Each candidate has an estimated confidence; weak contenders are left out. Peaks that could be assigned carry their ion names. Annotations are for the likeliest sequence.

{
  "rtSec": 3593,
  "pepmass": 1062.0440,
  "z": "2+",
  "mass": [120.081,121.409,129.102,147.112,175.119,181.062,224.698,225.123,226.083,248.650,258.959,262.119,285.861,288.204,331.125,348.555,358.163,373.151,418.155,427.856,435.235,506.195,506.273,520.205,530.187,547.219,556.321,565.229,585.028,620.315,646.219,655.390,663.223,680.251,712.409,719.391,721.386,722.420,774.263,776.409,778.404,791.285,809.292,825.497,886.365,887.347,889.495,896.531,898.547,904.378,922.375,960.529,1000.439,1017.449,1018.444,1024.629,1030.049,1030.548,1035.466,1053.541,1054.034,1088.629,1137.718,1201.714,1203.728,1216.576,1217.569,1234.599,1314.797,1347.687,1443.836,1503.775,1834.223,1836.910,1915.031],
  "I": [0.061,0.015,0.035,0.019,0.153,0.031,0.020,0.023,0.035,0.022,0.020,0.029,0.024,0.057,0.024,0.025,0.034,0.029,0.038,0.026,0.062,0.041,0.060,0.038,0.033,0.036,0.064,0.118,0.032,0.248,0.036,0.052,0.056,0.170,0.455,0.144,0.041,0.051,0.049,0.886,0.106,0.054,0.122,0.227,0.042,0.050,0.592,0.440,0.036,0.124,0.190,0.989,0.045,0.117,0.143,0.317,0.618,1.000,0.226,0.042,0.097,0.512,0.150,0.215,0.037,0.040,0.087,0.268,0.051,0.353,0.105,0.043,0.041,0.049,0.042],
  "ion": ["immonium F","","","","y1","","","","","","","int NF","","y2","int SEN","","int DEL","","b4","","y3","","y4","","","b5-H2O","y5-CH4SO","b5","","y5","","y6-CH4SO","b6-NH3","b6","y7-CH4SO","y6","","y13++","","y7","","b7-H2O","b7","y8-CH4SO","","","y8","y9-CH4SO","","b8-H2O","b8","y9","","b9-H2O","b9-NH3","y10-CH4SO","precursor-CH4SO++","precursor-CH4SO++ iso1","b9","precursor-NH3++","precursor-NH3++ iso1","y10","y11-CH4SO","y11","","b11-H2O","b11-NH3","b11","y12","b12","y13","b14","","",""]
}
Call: SSENFDELLKALGVNAM[+15.9949]LR
Posterior probability: 99%
Lower-ranked matches: none found
PTMs: oxidation on M17; Monoisotopic mass: 2122.0729 Da; Error: +0.3 ppm; Protein: Cellular retinoic acid-binding protein 1 (CRABP1, P29762); Protein's organism: Homo sapiens; Observed mass: 2122.073 Da; Residues the ladder does not order: S1-N4

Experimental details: Origin (species): Homo sapiens. Cleaved with trypsin. Precursors were fragmented using HCD.